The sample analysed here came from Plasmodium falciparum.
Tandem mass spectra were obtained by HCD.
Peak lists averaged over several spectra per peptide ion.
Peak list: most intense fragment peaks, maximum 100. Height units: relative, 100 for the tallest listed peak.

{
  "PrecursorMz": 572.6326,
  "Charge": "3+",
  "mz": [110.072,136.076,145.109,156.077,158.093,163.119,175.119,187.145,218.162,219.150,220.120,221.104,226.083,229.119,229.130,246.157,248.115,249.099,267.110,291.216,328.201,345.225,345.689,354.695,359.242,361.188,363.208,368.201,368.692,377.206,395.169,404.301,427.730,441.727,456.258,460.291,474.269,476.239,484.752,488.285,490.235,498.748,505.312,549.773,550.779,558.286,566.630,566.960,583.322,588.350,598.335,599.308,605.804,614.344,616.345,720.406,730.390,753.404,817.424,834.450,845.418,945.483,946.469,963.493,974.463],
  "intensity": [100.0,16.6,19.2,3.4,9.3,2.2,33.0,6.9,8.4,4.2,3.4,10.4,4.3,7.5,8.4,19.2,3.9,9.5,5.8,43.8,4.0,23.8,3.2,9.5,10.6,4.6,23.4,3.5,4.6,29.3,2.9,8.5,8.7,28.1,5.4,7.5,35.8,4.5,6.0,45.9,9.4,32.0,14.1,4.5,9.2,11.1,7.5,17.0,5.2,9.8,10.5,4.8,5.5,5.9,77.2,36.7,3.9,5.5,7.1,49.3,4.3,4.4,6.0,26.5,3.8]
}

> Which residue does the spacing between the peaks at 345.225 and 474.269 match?
Taking the difference yields 129.044, in agreement with glutamate (E), residue mass 129.043.

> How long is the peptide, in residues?
Residues: 13.

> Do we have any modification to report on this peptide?
Yes, the following: an iTRAQ 4-plex tag on the N-terminus.

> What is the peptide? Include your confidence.
[+144.1021]-TLEQHENFVEVAR
Probability: 99%

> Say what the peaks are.
immonium H at 110.072, cleaved tag at 145.109, y1-NH3 at 158.093, y1 at 175.119, a1 at 218.162, int VE at 229.119, y2-NH3 at 229.130, b1 at 246.157, int HE-H2O at 249.099, int HE at 267.110, y3-NH3 at 328.201, y3 at 345.225, b2 at 359.242, int NFV at 361.188, b5-H2O++ at 368.201, b5-NH3++ at 368.692, b5++ at 377.206, int EQH at 395.169, b6++ at 441.727, y4-H2O at 456.258, a3 at 460.291, y4 at 474.269, b3 at 488.285, b7-NH3++ at 490.235, b7++ at 498.748, y9++ at 550.779, parent-H2O+++ at 566.630, parent-NH3+++ at 566.960, a4 at 588.350, b4-H2O at 598.335, y10-H2O++ at 605.804, b4 at 616.345, y6 at 720.406, b5 at 753.404, y7-NH3 at 817.424, y7 at 834.450, y8-H2O at 945.483, y8-NH3 at 946.469, y8 at 963.493

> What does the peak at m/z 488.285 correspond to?
The m/z 488.285 peak is b3, meaning the first 3 residues (TLE), charge 1+.

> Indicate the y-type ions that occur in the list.
y1, y3, y4, y6, y7, y8 and y9.